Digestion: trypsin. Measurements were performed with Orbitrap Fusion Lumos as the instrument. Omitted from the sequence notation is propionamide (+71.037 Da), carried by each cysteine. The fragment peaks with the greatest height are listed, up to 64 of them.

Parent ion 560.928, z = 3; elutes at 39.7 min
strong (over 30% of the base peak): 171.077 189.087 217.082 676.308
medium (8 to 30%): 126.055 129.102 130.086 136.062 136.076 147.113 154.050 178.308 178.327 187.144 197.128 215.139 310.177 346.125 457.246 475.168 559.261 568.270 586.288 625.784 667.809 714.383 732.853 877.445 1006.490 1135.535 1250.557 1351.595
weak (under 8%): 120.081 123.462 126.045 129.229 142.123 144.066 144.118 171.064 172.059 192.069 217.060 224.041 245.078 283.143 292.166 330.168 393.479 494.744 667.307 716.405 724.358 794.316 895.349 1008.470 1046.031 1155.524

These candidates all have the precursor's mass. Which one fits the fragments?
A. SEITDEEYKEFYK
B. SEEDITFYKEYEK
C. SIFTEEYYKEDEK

SEITDEEYKEFYK, listed as A. The number of matched b and y ions is 16 for A, 6 for B and 1 for C.

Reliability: confident
Annotation: 120.081: immonium F; 129.102: y1-H2O; 130.086: y1-NH3; 136.076: immonium Y; 147.113: y1; 187.144: int IT-CO; 189.087: a2; 197.128: int IT-H2O; 215.139: int IT; 217.082: b2; 245.078: int DE; 292.166: y2-H2O; 310.177: y2; 330.168: b3; 346.125: int TDE; 457.246: y3; 475.168: int TDEE; 494.744: y7-H2O++; 559.261: y8-H2O++; 568.270: y8++; 586.288: y4; 625.784: y9++; 667.307: y10-H2O++; 667.809: y10-H2O++ isotope; 676.308: y10++; 714.383: y5; 732.853: y11++; 877.445: y6; 1006.490: y7; 1135.535: y8; 1250.557: y9; 1351.595: y10